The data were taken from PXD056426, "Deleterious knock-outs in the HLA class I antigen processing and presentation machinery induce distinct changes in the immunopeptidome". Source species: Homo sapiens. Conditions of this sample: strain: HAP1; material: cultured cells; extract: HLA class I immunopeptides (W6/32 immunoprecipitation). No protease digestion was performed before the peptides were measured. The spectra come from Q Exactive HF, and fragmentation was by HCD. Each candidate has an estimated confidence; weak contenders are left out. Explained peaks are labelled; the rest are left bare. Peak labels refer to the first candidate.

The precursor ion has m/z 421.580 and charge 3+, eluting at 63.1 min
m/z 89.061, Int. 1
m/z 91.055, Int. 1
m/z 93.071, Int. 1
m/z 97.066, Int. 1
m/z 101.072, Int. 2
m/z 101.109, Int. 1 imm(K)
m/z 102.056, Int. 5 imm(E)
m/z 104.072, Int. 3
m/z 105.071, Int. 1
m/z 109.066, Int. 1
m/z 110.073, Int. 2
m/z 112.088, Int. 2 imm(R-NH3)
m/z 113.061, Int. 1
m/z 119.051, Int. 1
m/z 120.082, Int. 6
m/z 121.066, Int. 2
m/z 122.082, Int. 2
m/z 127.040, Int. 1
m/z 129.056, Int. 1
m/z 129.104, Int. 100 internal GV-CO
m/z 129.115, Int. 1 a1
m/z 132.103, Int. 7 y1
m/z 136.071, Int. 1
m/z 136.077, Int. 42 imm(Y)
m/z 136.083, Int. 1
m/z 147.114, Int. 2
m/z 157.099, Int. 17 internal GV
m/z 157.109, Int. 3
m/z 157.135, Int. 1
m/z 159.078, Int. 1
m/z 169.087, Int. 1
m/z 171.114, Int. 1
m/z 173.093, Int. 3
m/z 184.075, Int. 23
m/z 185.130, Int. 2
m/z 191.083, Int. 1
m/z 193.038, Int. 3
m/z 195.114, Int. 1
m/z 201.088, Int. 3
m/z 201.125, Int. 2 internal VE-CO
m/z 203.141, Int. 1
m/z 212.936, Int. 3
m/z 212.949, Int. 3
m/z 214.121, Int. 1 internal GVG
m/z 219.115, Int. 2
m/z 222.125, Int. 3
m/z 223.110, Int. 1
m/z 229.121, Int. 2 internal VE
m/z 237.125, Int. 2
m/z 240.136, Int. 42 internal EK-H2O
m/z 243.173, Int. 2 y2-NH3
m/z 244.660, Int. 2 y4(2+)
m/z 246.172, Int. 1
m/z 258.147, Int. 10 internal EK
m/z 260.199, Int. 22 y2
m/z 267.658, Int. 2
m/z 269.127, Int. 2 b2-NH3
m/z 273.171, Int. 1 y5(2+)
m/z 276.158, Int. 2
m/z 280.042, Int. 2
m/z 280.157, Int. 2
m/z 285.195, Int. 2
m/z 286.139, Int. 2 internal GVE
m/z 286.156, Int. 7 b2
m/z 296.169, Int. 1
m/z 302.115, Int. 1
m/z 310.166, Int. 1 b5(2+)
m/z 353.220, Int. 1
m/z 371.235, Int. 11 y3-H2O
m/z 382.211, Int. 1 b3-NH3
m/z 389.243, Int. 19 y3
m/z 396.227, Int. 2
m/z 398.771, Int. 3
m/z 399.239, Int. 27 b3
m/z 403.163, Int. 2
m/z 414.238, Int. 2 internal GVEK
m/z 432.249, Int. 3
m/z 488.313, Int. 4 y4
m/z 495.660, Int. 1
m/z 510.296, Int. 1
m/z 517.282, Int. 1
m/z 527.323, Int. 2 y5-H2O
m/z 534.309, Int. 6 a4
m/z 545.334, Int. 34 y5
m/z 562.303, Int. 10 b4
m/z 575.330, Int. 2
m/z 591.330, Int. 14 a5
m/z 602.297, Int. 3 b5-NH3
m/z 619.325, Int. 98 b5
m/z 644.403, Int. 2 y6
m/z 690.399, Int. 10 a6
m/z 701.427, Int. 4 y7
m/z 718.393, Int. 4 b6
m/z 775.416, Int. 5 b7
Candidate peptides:
1) RELYGVGVEKL | firm
Formula: C57H95N15O17
Calculated monoisotopic mass: 1261.7030 Da
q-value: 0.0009
Source protein: Replication factor C subunit 3 (RFC3, P40938)
Position in protein: 57-67
Precursor neutral mass: 1261.718 Da
Stretches of unproven order: R1-E2